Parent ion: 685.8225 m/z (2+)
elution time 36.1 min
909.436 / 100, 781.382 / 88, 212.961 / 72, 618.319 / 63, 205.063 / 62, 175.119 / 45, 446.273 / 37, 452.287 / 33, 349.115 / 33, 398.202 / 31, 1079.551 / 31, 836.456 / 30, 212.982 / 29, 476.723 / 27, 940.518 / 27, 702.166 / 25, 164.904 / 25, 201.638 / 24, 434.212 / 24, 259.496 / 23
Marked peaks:
175.119  y(1)
205.063  b(2)
349.115  b(4)
398.202  b(5)-CH4SO
446.273  y(4)
618.319  y(6)
781.382  y(7)
909.436  y(8)
1079.551  y(10)
Putative IDs:
1. M[Oxidation]GSGIQYGDASLR (almost certain, 99%)
Precursor mass error: +0.6 ppm
Source protein: Ras-related protein Rab-4 (RAB4B, A0AAA9SK55)
Position in protein: 196-208
Taxon: Bos taurus

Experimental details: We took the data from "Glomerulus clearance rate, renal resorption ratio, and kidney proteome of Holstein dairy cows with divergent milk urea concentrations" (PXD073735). The biological source of the sample is Bos taurus. Sample conditions: strain: German Holstein; material: kidney cortex and medulla; medium: total mixed ration, 15% crude protein. Proteins were cut into peptides with trypsin. MS/MS acquired on Q Exactive HF.